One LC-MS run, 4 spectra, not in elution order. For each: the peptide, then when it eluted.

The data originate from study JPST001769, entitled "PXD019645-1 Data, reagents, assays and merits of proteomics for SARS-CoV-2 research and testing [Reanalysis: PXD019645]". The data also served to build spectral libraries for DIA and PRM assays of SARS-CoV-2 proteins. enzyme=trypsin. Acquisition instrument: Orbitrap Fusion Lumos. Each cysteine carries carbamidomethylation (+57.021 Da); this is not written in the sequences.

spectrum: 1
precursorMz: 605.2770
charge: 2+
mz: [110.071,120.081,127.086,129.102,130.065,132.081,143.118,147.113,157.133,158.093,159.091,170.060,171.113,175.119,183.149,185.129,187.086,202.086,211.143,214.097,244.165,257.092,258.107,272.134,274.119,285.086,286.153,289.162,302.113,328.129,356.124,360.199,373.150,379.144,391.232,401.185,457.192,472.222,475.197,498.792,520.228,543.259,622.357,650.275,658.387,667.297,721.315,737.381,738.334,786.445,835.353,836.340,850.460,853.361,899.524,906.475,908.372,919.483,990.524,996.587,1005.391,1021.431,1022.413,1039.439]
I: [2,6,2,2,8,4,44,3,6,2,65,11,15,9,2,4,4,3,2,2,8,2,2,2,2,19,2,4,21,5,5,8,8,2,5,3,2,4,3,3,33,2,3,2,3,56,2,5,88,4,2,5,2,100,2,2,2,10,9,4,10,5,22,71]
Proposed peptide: AVWDAFCANR
Chance of being right: 0.99
What each peak is: 853.361 (y7) | 738.334 (y6) | 1039.439 (y8) | 159.091 (imm W) | 667.297 (y5) | 143.118 (a2) | 520.228 (y4) | 1022.413 (y8-NH3) | 302.113 (internal WD) | 171.113 (b2) | 175.119 (y1) | 360.199 (y3) | 373.150 (internal WDA) | 120.081 (imm F) | 836.340 (y7-NH3) | 1021.431 (y8-H2O) | 289.162 (y2) | 472.222 (b4) | 401.185 (internal VWD) | 272.134 (y2-NH3) | 286.153 (internal VW) | 835.353 (y7-H2O) | 274.119 (internal WD-CO) | 650.275 (y5-NH3) | 543.259 (b5) | 158.093 (y1-NH3) | 379.144 (internal AFC)
Recorded at 11.2 min

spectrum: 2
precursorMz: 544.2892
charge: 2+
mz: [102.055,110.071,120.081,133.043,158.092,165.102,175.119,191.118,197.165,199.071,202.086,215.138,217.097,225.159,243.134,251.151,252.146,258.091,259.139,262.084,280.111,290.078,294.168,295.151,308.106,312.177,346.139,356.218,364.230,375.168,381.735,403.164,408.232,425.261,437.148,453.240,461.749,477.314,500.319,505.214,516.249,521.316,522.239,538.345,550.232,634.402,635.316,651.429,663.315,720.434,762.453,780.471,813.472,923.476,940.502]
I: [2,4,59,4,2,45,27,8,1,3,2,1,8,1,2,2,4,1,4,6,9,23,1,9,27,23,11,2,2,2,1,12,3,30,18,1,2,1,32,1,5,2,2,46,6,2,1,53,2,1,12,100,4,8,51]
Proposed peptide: FCELLIHR
Chance of being right: 0.99
What each peak is: 780.471 (y6) | 120.081 (imm F) | 651.429 (y5) | 940.502 (y7) | 538.345 (y4) | 425.261 (y3) | 175.119 (y1) | 308.106 (b2) | 312.177 (y2) | 290.078 (internal CE) | 437.148 (b3) | 403.164 (internal CEL) | 762.453 (y6-H2O) | 280.111 (a2) | 295.151 (y2-NH3) | 923.476 (y7-NH3) | 262.084 (internal CE-CO) | 550.232 (b4) | 516.249 (internal CELL) | 133.043 (imm C(cam)) | 110.071 (imm H) | 408.232 (y3-NH3) | 243.134 (internal EL) | 102.055 (imm E) | 521.316 (y4-NH3) | 663.315 (b5) | 461.749 (y7-H2O(2+)) | 356.218 (internal ELL) | 522.239 (a4) | 634.402 (y5-NH3) | 251.151 (internal IH) | 158.092 (y1-NH3) | 381.735 (y6-H2O(2+)) | 294.168 (y2-H2O) | 477.314 (internal LLIH) | 215.138 (internal EL-CO)
Recorded at 8.1 min

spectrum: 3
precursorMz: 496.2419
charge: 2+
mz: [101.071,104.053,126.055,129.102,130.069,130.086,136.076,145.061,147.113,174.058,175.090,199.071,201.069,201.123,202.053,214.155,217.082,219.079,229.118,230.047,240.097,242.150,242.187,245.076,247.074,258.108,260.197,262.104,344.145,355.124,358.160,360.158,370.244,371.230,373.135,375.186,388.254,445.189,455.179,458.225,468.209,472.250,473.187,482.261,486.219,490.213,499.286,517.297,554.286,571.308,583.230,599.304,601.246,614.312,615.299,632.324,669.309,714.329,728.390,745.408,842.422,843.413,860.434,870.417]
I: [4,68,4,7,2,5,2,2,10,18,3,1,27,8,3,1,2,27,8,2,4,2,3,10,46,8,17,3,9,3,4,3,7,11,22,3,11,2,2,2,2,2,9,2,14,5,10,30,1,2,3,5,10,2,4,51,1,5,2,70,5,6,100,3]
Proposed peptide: MDLDEQLK
Chance of being right: 0.99
What each peak is: 860.434 (y7) | 745.408 (y6) | 104.053 (imm M) | 632.324 (y5) | 247.074 (b2) | 517.297 (y4) | 219.079 (a2) | 373.135 (internal DEQ) | 260.197 (y2) | 486.219 (internal LDEQ) | 388.254 (y3) | 371.230 (y3-NH3) | 245.076 (internal DE) | 499.286 (y4-H2O) | 147.113 (y1) | 473.187 (internal DLDE) | 344.145 (internal DLD) | 258.108 (internal EQ) | 201.123 (internal DL-CO) | 229.118 (internal DL) | 370.244 (y3-H2O) | 129.102 (y1-H2O) | 843.413 (y7-NH3) | 842.422 (y7-H2O) | 130.086 (y1-NH3) | 358.160 (internal LDE) | 240.097 (internal EQ-H2O) | 615.299 (y5-NH3) | 101.071 (imm Q) | 355.124 (internal DEQ-H2O) | 360.158 (b3) | 242.187 (y2-H2O) | 217.082 (internal DE-CO) | 242.150 (internal QL) | 614.312 (y5-H2O) | 214.155 (internal QL-CO)
Recorded at 8.1 min

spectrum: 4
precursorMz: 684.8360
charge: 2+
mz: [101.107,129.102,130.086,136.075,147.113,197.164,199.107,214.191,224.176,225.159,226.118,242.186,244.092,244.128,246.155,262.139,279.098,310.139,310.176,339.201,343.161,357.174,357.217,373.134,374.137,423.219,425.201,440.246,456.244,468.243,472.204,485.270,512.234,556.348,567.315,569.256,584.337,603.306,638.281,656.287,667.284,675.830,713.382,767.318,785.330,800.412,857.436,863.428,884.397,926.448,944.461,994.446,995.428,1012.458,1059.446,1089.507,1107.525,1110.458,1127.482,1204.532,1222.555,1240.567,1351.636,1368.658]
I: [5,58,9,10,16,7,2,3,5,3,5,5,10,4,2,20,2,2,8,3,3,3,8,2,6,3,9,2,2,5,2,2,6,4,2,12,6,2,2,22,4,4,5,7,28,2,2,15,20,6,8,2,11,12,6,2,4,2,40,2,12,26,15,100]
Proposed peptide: KLDQVESGSYDK
Chance of being right: 0.99
What each peak is: 1368.658 (prec) | 129.102 (y1-H2O) | 1127.482 (y10) | 785.330 (y7) | 1240.567 (y11) | 656.287 (y6) | 884.397 (y8) | 262.139 (y2) | 147.113 (y1) | 569.256 (y5) | 1222.555 (b11) | 1012.458 (y9) | 995.428 (y9-NH3) | 244.092 (internal DQ) | 136.075 (imm Y) | 425.201 (y3) | 130.086 (y1-NH3) | 944.461 (b9) | 767.318 (y7-H2O) | 512.234 (y4) | 926.448 (b9-H2O) | 584.337 (b5) | 713.382 (b6) | 242.186 (b2) | 468.243 (b4-NH3) | 224.176 (b2-H2O) | 101.107 (a1) | 1107.525 (b10) | 675.830 (prec-H2O(2+)) | 556.348 (a5) | 244.128 (y2-H2O) | 343.161 (internal DQV) | 339.201 (b3-H2O) | 214.191 (a2) | 225.159 (b2-NH3) | 357.174 (internal LDQ) | 857.436 (b8) | 472.204 (internal DQVE) | 994.446 (y9-H2O) | 1110.458 (y10-NH3) | 567.315 (b5-NH3) | 279.098 (internal YD) | 800.412 (b7) | 638.281 (y6-H2O) | 485.270 (b4) | 456.244 (internal LDQV)
Recorded at 4.0 min